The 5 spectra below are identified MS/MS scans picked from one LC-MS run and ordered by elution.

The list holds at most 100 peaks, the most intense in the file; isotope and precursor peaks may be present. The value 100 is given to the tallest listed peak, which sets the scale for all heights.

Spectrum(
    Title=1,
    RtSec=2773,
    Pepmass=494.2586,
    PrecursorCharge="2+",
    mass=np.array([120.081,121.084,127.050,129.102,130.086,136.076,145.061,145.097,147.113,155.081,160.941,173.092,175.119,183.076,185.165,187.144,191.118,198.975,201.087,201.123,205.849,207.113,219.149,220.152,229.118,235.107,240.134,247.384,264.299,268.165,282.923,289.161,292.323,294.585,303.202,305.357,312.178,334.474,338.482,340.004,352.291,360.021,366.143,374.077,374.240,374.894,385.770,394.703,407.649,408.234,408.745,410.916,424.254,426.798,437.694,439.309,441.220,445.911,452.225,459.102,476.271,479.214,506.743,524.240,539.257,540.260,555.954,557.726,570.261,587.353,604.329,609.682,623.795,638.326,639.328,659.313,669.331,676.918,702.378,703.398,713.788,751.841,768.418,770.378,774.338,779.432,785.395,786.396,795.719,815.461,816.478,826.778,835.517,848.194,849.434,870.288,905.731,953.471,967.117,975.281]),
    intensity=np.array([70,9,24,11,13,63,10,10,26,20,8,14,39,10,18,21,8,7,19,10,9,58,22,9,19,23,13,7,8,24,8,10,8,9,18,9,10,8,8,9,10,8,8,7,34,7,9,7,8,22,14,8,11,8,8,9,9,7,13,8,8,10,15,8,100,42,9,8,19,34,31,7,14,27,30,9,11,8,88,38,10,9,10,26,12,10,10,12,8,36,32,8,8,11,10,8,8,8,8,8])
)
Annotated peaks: y1 at 147.113, y3 at 303.202, y4 at 374.240, y6 at 587.353, y7 at 702.378, y8 at 815.461, y8 2+ at 408.234, y1-H2O at 129.102, y1-NH3 at 130.086, a2 at 145.061
Sequences that fit:
#1 GDLDNVAGVK - very strong
Formula: C41H70N12O16 | Species: Chlamydomonas reinhardtii

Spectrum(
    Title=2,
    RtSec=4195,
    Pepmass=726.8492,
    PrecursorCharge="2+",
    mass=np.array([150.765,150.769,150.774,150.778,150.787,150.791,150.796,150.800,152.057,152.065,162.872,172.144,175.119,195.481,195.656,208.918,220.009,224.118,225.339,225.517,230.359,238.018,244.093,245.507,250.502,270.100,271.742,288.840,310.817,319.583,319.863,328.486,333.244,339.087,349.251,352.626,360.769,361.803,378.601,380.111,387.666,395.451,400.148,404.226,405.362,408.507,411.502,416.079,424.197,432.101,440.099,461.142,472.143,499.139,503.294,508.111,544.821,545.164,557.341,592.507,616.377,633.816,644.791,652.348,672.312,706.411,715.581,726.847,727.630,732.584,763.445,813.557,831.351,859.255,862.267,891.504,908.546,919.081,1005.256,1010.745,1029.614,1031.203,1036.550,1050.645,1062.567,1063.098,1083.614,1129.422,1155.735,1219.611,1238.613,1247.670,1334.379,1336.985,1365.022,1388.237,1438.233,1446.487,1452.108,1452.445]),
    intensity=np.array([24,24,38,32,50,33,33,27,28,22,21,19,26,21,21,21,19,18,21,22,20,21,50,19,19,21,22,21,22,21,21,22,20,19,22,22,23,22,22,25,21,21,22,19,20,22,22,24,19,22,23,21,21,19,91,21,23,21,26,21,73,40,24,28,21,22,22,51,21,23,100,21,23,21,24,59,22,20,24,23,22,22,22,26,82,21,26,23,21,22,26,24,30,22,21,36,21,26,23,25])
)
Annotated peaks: y1 at 175.119, y4 at 503.294, y5 at 616.377, y6 at 763.445, y7 at 891.504, y9 at 1062.567, y11 2+ at 633.816, b3 at 244.093, b6-NH3 at 545.164, parent 2+ at 726.847
Sequences that fit:
#1 GEGM(ox)GNQFLTNIR - very strong
Formula: C60H97N19O21S | Species: Chlamydomonas reinhardtii

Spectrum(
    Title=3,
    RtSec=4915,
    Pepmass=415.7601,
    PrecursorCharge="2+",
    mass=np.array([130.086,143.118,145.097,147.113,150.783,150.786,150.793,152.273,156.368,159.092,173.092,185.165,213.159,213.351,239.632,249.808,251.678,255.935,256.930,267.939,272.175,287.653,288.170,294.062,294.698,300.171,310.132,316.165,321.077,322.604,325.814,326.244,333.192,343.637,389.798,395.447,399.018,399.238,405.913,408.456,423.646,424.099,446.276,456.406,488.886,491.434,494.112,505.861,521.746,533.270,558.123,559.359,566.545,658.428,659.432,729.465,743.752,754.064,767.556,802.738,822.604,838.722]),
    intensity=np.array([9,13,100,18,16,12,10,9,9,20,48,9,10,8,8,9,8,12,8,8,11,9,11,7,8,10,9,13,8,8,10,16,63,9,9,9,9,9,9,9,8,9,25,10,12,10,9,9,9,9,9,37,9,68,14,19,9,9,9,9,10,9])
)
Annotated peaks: y1 at 147.113, y2 at 333.192, y3 at 446.276, y4 at 559.359, y5 at 658.428, y6 at 729.465, b2 at 173.092, y1-NH3 at 130.086, y2-NH3 at 316.165, a2 at 145.097, VL-CO internal at 185.165, VL internal at 213.159, LW-CO internal at 272.175, LW internal at 300.171, VLL internal at 326.244, W immonium at 159.092, y5 iso1 at 659.432
Sequences that fit:
#1 TAVLLWK - very strong
Formula: C41H67N9O9 | Species: Chlamydomonas reinhardtii

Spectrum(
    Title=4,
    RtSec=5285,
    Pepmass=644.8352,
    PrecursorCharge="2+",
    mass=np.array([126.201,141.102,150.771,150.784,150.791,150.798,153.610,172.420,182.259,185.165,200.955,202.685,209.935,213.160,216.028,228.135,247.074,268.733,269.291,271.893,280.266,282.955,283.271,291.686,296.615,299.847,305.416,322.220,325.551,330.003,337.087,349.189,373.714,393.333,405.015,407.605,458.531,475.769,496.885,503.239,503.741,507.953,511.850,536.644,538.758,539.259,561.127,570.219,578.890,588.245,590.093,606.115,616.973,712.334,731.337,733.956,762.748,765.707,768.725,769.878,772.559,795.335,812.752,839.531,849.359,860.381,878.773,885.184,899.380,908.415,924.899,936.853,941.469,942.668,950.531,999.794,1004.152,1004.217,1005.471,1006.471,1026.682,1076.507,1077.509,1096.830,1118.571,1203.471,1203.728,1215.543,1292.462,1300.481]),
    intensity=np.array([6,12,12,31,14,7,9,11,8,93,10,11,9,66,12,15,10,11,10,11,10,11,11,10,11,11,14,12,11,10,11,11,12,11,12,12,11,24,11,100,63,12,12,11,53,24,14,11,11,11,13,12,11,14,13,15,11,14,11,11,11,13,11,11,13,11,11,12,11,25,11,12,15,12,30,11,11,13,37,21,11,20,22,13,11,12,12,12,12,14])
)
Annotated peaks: y6 at 795.335, y7 at 908.415, y8 at 1005.471, y8 2+ at 503.239, y9 at 1076.507, y9 2+ at 538.758, b2 at 213.160, y6-CH4SO at 731.337, y8-CH4SO at 941.469, a2 at 185.165, y8 2+ iso1 at 503.741, y9 2+ iso1 at 539.259, y8 iso1 at 1006.471, y9 iso1 at 1077.509
Sequences that fit:
#1 LVAPLM(ox)DWAEK - strong
Formula: C59H93N13O17S | Species: Chlamydomonas reinhardtii

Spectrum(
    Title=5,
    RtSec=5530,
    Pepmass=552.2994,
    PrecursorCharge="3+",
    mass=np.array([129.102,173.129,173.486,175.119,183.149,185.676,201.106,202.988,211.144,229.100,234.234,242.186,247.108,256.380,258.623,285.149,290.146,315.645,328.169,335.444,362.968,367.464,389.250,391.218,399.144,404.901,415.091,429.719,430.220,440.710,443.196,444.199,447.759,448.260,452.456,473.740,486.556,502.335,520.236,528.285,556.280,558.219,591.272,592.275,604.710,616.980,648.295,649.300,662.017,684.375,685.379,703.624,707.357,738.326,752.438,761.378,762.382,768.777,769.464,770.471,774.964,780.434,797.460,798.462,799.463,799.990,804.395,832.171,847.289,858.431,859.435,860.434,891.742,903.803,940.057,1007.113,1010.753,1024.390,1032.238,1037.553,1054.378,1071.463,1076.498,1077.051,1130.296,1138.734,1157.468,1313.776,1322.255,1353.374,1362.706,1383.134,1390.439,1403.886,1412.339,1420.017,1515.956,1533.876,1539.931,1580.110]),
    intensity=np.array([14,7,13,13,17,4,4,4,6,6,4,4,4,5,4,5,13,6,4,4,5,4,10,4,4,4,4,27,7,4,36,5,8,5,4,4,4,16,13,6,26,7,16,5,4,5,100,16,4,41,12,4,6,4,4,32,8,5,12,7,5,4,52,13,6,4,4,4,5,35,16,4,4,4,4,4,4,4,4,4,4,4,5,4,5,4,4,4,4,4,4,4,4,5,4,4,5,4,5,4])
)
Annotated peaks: y1 at 175.119, y2 at 290.146, y4 at 520.236, y5 at 591.272, y6 at 648.295, y7 at 761.378, y8 at 858.431, y8 2+ at 429.719, y13 2+ at 707.357, b2 at 242.186, b6 at 684.375, b7 at 797.460, b8 2+ at 447.759, y6-H2O 2+ at 315.645, b7-NH3 at 780.434, a7 at 769.464, IP-CO internal at 183.149, PM-CO internal at 201.106, IP internal at 211.144, PM internal at 229.100, PMV internal at 328.169, PMVD internal at 443.196, PMVDL internal at 556.280, y8 2+ iso1 at 430.220, PMVD internal iso1 at 444.199, b8 2+ iso1 at 448.260, y5 iso1 at 592.275, y6 iso1 at 649.300, b6 iso1 at 685.379, y7 iso1 at 762.382, a7 iso1 at 770.471, b7 iso1 at 798.462, b7 iso2 at 799.463, y8 iso1 at 859.435, y8 iso2 at 860.434
Sequences that fit:
#1 KIPMVDLPLGATEDR - very strong
Formula: C72H123N19O23S

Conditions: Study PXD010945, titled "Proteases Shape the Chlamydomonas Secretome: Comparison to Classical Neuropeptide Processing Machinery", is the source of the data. Organism(s): Chlamydomonas reinhardtii. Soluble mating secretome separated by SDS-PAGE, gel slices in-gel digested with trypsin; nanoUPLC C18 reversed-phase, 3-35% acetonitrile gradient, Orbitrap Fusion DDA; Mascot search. The sample: material: soluble secretome of mating gametes; extract: SDS-PAGE gel slice, tryptic digest. Enzymatic digestion was performed using trypsin. Measurements were performed with Orbitrap Fusion as the instrument.